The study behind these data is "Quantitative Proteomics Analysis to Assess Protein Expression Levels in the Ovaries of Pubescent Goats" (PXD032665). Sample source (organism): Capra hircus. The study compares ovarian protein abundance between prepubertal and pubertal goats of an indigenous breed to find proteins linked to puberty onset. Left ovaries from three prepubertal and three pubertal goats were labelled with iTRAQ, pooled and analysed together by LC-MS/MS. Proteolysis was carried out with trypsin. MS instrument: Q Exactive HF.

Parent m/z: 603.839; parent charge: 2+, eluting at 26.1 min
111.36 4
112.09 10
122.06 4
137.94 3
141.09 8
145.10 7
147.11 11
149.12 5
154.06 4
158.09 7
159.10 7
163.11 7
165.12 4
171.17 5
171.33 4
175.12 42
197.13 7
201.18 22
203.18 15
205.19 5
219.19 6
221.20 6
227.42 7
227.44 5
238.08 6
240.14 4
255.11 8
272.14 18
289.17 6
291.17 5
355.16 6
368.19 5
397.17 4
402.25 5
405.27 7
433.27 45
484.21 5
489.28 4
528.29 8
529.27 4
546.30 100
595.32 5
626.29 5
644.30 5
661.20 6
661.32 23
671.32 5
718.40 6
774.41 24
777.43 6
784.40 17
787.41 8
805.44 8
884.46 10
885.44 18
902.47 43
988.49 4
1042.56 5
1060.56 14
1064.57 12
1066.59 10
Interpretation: [+304.2054]-QIDGSLNR 0.99
PTMs: an iTRAQ 8-plex tag on the N-terminus
Molecular formula: C43[13C]7H87N16[15N]O17
Bonds covered: 7 of 7
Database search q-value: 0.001
Measured neutral mass: 1205.663 Da
Annotation: 112.09 is immonium R-NH3; 158.09 is y1-NH3; 175.12 is y1; 272.14 is y2-NH3; 289.17 is y2; 402.25 is y3; 405.27 is a1; 433.27 is b1; 489.28 is y4; 528.29 is y5-H2O; 529.27 is y5-NH3; 546.30 is y5; 595.32 is p-NH3 2+; 644.30 is y6-NH3; 661.32 is y6; 718.40 is b4; 774.41 is y7; 787.41 is b5-H2O; 805.44 is b5